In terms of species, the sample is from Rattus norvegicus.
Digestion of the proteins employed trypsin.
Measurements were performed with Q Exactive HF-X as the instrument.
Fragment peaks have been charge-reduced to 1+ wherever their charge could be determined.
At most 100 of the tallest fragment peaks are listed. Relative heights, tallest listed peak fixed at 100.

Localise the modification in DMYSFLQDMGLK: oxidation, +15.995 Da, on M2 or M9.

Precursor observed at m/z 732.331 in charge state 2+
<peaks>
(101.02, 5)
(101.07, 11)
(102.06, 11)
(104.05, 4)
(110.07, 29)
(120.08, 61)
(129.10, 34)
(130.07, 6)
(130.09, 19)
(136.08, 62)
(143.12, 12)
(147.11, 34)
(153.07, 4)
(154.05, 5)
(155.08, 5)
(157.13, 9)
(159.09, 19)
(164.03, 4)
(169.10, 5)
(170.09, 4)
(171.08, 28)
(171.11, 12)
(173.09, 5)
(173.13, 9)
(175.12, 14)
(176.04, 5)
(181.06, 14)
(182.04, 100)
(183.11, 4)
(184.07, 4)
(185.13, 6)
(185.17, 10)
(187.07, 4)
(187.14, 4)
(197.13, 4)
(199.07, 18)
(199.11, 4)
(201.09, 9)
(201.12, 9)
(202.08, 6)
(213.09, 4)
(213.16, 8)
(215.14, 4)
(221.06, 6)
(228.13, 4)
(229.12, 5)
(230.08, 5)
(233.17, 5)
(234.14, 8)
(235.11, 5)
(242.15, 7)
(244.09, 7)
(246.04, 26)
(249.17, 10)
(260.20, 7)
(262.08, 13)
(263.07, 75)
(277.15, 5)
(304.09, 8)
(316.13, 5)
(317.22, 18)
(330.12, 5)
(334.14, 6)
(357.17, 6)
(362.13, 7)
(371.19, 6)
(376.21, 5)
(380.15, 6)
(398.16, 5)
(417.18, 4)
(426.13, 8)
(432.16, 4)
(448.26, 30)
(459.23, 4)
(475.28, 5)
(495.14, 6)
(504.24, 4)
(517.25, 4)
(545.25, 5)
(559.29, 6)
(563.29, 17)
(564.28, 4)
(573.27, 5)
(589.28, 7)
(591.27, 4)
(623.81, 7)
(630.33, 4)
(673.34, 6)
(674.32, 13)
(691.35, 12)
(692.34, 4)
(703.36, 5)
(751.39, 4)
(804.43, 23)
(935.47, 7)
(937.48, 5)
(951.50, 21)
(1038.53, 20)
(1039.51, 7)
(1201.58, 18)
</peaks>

It is M2, and not M9, that fits b2+ at 263.07, y4+ at 448.26 and y7+ at 804.43. The modification is placed on M2, which gives DM(ox)YSFLQDMGLK.

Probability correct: 99%
Labelled peaks:
101.07 → immonium Q
104.05 → immonium M
120.08 → immonium F
129.10 → y1-H2O+
130.09 → y1-NH3+
136.08 → immonium Y
147.11 → y1+
199.07 → b2-CH4SO+
260.20 → y2+
263.07 → b2+
304.09 → internal DMG
317.22 → y3+
426.13 → b3+
432.16 → internal QDMG
448.26 → y4+
504.24 → internal FLQD
563.29 → y5+
673.34 → y6-H2O+
674.32 → y6-NH3+
691.35 → y6+
804.43 → y7+
951.50 → y8+
1038.53 → y9+
1201.58 → y10+